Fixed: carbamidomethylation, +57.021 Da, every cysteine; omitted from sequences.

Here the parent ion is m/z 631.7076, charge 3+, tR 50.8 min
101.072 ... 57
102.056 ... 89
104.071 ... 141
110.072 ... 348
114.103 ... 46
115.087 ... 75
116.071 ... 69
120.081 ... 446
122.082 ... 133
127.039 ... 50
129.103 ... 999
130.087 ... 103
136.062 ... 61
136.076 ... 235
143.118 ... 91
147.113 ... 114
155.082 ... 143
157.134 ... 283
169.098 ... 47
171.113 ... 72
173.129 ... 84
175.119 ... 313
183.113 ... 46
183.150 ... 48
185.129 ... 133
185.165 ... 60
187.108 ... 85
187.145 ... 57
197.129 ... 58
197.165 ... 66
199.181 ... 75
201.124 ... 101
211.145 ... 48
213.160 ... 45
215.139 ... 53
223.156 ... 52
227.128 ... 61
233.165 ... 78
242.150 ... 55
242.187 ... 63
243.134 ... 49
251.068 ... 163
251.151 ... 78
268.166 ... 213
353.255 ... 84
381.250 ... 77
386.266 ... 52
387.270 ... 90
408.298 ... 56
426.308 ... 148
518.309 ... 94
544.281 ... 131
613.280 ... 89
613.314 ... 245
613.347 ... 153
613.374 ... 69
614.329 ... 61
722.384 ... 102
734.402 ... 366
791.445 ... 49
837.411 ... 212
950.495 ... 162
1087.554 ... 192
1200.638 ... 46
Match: ALKLPGIIHIDAAEIYR
Probability: 0.99
Precursor mass error: +6.7 ppm
Cleavages seen: 8 of 16
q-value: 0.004
Protein's organism: Saccharomyces cerevisiae
Specificity: one end was not made by the enzyme
Identified fragments:
101.072 ... 57 n/a
102.056 ... 89 immonium E
104.071 ... 141 n/a
110.072 ... 348 immonium H
114.103 ... 46 n/a
115.087 ... 75 n/a
116.071 ... 69 n/a
120.081 ... 446 n/a
122.082 ... 133 n/a
127.039 ... 50 n/a
129.103 ... 999 n/a
130.087 ... 103 n/a
136.062 ... 61 n/a
136.076 ... 235 immonium Y
143.118 ... 91 n/a
147.113 ... 114 n/a
155.082 ... 143 n/a
157.134 ... 283 a2
169.098 ... 47 n/a
171.113 ... 72 n/a
173.129 ... 84 n/a
175.119 ... 313 y1
183.113 ... 46 n/a
183.150 ... 48 n/a
185.129 ... 133 b2
185.165 ... 60 n/a
187.108 ... 85 n/a
187.145 ... 57 n/a
197.129 ... 58 n/a
197.165 ... 66 n/a
199.181 ... 75 n/a
201.124 ... 101 n/a
211.145 ... 48 n/a
213.160 ... 45 n/a
215.139 ... 53 n/a
223.156 ... 52 n/a
227.128 ... 61 n/a
233.165 ... 78 n/a
242.150 ... 55 n/a
242.187 ... 63 n/a
243.134 ... 49 n/a
251.068 ... 163 n/a
251.151 ... 78 n/a
268.166 ... 213 int. LPG
353.255 ... 84 n/a
381.250 ... 77 int. LPGI
386.266 ... 52 n/a
387.270 ... 90 n/a
408.298 ... 56 b4-H2O
426.308 ... 148 b4
518.309 ... 94 int. PGIIH
544.281 ... 131 y9 2+
613.280 ... 89 n/a
613.314 ... 245 n/a
613.347 ... 153 n/a
613.374 ... 69 b12-NH3 2+
614.329 ... 61 n/a
722.384 ... 102 y6
734.402 ... 366 y13 2+
791.445 ... 49 n/a
837.411 ... 212 y7
950.495 ... 162 y8
1087.554 ... 192 y9
1200.638 ... 46 y10

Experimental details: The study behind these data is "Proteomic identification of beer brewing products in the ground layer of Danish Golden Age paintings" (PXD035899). The sample: material: painting ground layer (canvas). Digestion enzyme: trypsin. Instrument: Q Exactive HF, HCD.